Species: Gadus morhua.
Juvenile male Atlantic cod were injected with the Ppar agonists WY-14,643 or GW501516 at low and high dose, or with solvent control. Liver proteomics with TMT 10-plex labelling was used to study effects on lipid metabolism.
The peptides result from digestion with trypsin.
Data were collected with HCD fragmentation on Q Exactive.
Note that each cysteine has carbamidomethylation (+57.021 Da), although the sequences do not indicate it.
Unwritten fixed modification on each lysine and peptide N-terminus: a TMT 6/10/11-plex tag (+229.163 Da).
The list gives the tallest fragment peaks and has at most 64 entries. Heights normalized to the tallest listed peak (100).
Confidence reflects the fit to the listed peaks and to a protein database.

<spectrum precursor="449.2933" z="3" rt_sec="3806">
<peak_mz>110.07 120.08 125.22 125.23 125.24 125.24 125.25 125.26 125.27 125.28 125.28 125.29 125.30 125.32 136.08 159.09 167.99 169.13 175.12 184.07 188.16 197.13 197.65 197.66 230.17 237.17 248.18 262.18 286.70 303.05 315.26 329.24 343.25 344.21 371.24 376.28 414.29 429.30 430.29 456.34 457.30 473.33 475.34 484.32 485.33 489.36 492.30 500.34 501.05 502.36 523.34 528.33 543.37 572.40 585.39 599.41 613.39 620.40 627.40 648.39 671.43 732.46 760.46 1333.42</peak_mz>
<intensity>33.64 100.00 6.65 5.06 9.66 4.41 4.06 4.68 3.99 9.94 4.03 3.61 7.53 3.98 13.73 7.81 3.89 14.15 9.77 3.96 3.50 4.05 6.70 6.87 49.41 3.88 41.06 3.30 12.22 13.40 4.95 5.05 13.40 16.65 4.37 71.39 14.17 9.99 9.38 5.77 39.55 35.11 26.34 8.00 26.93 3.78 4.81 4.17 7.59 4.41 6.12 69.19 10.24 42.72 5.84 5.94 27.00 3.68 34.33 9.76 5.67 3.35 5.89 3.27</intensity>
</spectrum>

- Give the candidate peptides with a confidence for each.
  1) NIAVFPVK, very high

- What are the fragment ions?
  [(120.08, "imm F"), (376.28, "y1"), (528.33, "b3"), (230.17, "cleaved tag"), (572.40, "y3"), (457.30, "b2"), (627.40, "b4"), (475.34, "y2"), (344.21, "b1"), (169.13, "internal PV-CO"), (286.70, "y3²⁺"), (429.30, "a2"), (599.41, "a4"), (500.34, "a3"), (197.13, "internal PV")]

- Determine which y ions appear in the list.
  y1, y2 and y3.